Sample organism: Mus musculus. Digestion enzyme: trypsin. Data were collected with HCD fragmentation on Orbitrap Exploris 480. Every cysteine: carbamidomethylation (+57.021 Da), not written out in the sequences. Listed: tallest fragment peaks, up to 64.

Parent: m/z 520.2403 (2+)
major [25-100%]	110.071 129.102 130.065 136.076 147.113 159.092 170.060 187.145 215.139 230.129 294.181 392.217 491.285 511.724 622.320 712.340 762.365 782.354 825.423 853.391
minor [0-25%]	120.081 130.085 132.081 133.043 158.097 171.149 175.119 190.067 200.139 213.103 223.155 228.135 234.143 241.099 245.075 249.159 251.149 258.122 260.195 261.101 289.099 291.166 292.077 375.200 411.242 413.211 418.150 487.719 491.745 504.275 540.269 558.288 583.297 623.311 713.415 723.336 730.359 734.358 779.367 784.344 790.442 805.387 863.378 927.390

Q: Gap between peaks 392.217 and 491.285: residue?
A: The peaks are 99.068 apart, matching valine (V) with residue mass 99.068.

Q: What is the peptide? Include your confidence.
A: WACMVTGSK
Assignment confidence: confident
Competing matches: none

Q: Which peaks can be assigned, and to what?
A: 147.113 is y1+ | 234.143 is y2+ | 291.166 is y3+ | 392.217 is y4+ | 491.285 is y5+ | 622.320 is y6+ | 782.354 is y7+ | 853.391 is y8+ | 258.122 is b2+ | 418.150 is b3+ | 129.102 is y1-H2O+ | 130.085 is y1-NH3+ | 230.129 is a2+ | 511.724 is parent-NH3++ | 133.043 is C(cam) immonium | 159.092 is W immonium

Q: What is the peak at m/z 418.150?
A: The peak at m/z 418.150 is assigned to b3+, which represents the first 3 residues (WAC), charge 1+.